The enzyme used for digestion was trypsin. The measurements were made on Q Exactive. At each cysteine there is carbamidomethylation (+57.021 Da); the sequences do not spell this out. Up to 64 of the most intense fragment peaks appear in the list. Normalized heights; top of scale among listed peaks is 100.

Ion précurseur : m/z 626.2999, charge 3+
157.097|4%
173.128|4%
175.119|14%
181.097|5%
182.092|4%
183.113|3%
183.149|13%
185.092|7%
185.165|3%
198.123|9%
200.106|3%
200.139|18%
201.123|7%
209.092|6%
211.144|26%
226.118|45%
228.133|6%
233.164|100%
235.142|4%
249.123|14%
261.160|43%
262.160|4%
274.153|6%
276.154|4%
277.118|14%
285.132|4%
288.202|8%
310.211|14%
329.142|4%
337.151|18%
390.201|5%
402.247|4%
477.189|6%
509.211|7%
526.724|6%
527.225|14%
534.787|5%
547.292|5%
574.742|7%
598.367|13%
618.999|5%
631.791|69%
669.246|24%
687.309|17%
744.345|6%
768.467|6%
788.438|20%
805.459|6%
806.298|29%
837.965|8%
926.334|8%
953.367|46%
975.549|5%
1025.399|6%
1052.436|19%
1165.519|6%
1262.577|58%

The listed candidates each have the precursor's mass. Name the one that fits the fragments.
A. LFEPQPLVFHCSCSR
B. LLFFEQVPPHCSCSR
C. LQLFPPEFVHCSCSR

Answer: A
Match counts for b and y ions: 14 for A, 4 for B and 6 for C.

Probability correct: 99%
Matched peaks:
175.119  y1
183.149  internal PL-CO
198.123  internal PQ-CO
211.144  internal PL
226.118  internal PQ
233.164  a2
249.123  internal FE-CO
261.160  b2
277.118  internal FE
285.132  internal FH
310.211  internal PLV
390.201  b3
477.189  y7++
509.211  y4
526.724  y8++
574.742  y9-NH3++
631.791  y10++
669.246  y5
687.309  y11-NH3++
744.345  y12++
806.298  y6
953.367  y7
1052.436  y8
1165.519  y9
1262.577  y10